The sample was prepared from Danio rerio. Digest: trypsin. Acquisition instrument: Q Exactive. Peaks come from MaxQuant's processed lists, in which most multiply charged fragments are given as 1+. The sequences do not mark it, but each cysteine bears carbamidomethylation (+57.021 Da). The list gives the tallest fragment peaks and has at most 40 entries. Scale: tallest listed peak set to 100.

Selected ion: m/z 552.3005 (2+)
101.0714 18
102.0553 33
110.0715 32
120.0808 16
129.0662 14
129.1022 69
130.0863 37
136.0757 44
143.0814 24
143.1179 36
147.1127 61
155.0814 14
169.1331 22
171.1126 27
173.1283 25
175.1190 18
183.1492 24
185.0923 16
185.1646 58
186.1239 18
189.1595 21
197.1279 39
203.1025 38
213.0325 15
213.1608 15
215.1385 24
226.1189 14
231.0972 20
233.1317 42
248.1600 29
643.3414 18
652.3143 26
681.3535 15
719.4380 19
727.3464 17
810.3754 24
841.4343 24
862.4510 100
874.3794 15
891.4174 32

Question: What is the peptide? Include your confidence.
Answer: AAVPLTTSDTK [high, 99%]

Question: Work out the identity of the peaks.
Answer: {"y(1)": 147.1127, "y(2)": 248.1600, "y(6)": 652.3143, "y(8)": 862.4510, "b(2)": 143.0814, "y(1)-H2O": 129.1022, "y(1)-NH3": 130.0863}

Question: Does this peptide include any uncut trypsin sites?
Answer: No missed sites.